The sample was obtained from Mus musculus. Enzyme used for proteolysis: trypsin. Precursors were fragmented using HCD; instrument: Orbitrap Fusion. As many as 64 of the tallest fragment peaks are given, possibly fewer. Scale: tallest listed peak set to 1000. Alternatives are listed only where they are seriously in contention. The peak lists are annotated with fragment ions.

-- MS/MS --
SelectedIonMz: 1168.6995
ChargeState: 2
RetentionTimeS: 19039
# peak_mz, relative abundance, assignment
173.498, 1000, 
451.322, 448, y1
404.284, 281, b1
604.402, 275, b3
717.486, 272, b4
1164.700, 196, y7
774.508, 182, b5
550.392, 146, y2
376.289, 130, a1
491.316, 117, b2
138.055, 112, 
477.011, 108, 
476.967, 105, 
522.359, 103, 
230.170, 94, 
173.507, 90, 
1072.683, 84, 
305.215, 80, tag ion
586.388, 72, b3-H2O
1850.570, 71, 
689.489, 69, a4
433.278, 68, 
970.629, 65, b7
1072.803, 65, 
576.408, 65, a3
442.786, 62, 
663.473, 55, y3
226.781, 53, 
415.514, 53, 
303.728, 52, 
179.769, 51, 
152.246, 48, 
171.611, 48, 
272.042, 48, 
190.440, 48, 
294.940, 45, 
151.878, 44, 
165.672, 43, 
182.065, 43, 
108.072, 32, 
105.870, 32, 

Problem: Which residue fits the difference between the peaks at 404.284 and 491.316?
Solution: Taking the difference yields 87.032, in agreement with serine (S), residue mass 87.032.

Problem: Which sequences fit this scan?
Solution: [TMTpro]-VSLLGPVTTPEFQLVK[TMTpro]
Chance of being right: 0.90

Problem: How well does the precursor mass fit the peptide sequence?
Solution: The calculated value is m/z 1168.7079, and the resulting error is -7.2 ppm.

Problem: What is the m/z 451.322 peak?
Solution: The ion observed at m/z 451.322 is y1. It represents the last residue (K), charge 1+.

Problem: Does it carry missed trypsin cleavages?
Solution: No missed sites.

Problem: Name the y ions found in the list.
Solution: y1, y2, y3 and y7.